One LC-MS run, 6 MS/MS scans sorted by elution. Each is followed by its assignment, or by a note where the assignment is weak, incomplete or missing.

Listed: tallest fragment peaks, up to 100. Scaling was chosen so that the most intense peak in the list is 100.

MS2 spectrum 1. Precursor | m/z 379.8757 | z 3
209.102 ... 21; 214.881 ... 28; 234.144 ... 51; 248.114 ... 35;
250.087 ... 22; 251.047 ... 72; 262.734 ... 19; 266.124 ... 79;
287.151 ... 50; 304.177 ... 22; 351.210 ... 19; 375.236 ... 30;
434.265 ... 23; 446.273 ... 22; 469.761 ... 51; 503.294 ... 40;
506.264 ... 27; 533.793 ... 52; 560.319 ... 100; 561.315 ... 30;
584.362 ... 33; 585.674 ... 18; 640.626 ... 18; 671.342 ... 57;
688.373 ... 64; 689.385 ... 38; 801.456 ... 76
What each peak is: 375.24 = y2+, 446.27 = y3+, 503.29 = y4+, 560.32 = y5+, 688.37 = y6+, 801.46 = y7+, 469.76 = y8++, 533.79 = y10++, 671.34 = y6-NH3+, 209.10 = int. AH, 266.12 = int. GAH
Candidates, best first:
1) AGAHLQGGAK[+72.0211]R, likely

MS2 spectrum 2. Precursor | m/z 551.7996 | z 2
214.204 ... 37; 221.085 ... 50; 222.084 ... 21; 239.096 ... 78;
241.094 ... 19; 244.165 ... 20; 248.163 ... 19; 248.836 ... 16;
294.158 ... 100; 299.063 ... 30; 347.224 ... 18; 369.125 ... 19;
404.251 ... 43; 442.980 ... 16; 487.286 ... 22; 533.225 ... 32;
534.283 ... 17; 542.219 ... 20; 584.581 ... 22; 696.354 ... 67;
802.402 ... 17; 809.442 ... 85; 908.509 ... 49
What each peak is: 347.22 = y2+, 404.25 = y3+, 696.35 = y5+, 809.44 = y6+, 908.51 = y7+, 294.16 = b3+
Candidates, best first:
1) GHVIYEGK[+72.0211]K, likely
2) GHVIYEGKK[+72.0211], long shot
The doubt is over which residue is modified.

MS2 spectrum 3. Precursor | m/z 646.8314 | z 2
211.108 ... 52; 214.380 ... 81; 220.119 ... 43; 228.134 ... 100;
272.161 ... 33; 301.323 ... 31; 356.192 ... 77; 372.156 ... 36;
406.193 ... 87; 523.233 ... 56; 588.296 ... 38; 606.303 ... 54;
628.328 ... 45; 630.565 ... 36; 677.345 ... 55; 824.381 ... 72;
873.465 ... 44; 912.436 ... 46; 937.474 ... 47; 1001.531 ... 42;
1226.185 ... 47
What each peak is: 406.19 = y4+, 606.30 = y5+, 677.35 = y6+, 824.38 = y7+, 937.47 = y8+, 228.13 = b2+, 356.19 = b3+, 588.30 = y5-H2O+, 873.47 = y8-CH4SO+, 1001.53 = y9-CH4SO+, 211.11 = b2-NH3+, 272.16 = int. AK[+72.0211]
Candidates, best first:
1) VQQLM[+15.9949]AK[+72.0211]GSDK, very likely
Mods: oxidation on M5 and lactylation on K7; Formula: C53H93N15O20S; Bond coverage: 6 of 10; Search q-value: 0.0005

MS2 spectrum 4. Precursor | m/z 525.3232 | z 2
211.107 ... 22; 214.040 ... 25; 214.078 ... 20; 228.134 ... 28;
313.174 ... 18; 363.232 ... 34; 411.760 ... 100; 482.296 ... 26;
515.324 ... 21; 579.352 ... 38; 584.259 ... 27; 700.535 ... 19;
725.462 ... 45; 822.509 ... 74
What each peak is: 515.32 = y4+, 725.46 = y6+, 363.23 = y6++, 822.51 = y7+, 411.76 = y7++, 228.13 = b2+, 211.11 = b2-NH3+, 482.30 = int. PLAK[+72.0211], 579.35 = int. PPLAK[+72.0211]
Candidates, best first:
1) INPPLAK[+72.0211]PK, long shot
2) INPPLAKPK[+72.0211], long shot
The doubt is over which residue is modified.

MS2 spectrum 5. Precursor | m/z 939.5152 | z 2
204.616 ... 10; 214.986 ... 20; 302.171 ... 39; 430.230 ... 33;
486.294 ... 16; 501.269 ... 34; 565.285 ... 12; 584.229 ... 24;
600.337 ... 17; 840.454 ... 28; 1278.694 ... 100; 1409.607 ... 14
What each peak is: 486.29 = y4+, 840.45 = y7+, 1278.69 = y11+, 302.17 = b2+, 430.23 = b3+, 501.27 = b4+, 600.34 = b5+
Candidates, best first:
1) TK[+72.0211]QAVPIVEPQEPEIK, toss-up

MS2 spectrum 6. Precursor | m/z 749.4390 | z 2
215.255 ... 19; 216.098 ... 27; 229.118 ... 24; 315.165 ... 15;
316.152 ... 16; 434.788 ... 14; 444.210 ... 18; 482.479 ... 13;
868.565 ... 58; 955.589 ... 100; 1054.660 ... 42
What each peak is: 868.57 = y7+, 434.79 = y7++, 955.59 = y8+, 1054.66 = y9+, 229.12 = b2+, 316.15 = b3+, 444.21 = b4+, 216.10 = int. SQ, 315.17 = int. SQV
Candidates, best first:
1) LDSQVSPK[+72.0211]LGLLR, toss-up

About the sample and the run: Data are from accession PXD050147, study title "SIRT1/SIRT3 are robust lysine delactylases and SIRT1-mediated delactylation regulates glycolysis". Sample: Homo sapiens. HepG2 cell lysates were digested in solution with trypsin. Peptides were enriched with pan anti-Kla or pan anti-Kac antibody beads in NETN buffer, eluted with 0.1% TFA, and analysed label-free on a Q Exactive HF. The sample: strain: HepG2; material: cells; health: hepatoblastoma; genotype: wild type; extract: lysine lactylation peptide enrichment (pan anti-Kla). The proteins underwent trypsin digestion. Fragment spectra were generated by HCD and measured on Q Exactive HF.